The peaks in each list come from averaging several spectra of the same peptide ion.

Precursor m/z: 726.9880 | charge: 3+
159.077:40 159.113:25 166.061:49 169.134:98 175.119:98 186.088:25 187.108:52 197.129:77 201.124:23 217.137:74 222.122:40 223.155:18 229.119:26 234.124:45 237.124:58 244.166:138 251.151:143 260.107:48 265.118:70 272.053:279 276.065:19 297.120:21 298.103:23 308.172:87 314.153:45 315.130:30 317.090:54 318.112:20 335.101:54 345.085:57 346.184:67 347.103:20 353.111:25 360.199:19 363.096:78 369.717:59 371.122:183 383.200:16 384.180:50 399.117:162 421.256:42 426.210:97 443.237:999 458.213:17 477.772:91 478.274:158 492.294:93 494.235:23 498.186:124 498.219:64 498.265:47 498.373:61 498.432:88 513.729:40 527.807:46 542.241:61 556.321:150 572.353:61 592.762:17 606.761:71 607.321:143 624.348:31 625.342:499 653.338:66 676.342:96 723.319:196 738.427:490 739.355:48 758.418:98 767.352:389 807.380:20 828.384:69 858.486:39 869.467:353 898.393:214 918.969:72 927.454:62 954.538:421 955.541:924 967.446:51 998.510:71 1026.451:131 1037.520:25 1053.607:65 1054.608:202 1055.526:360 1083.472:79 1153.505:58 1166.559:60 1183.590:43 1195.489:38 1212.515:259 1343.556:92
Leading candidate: IHGLADC[Carbamidomethyl]MQGEMIS[Phospho]LPGNR
Match confidence: 0.99
Modifications: carbamidomethylation on C7 and phosphorylation on S14; Formula: C86H144N27O31PS3; Calculated mass: 2177.9421 Da; Share of listed intensity explained: 55%; Organism: Escherichia coli
Annotated peaks: 175.119 = y1, 186.088 = int(QG), 222.122 = y4²⁺, 223.155 = a2, 251.151 = b2, 260.107 = int(MQ), 276.065 = int(DC[Carbamidomethyl]), 297.120 = int(QGE-H2O), 308.172 = b3, 315.130 = int(QGE), 318.112 = int(GEM), 346.184 = y3, 347.103 = int(ADC[Carbamidomethyl]), 369.717 = y7-H3PO4²⁺, 384.180 = b7²⁺, 421.256 = b4, 426.210 = y4-NH3, 443.237 = y4, 492.294 = b5, 513.729 = b9²⁺, 542.241 = b10²⁺, 556.321 = y5, 606.761 = b11²⁺, 607.321 = b6, 625.342 = y6-H3PO4, 723.319 = y6, 738.427 = y7-H3PO4, 739.355 = a7, 767.352 = b7, 869.467 = y8-H3PO4, 898.393 = b8, 967.446 = y8, 998.510 = y9-H3PO4, 1026.451 = b9, 1055.526 = y10-H3PO4, 1083.472 = b10, 1153.505 = y10, 1183.590 = y11-H3PO4, 1195.489 = b11-NH3, 1212.515 = b11, 1343.556 = b12

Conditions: The specimen is from Escherichia coli. Fragmentation was carried out by HCD.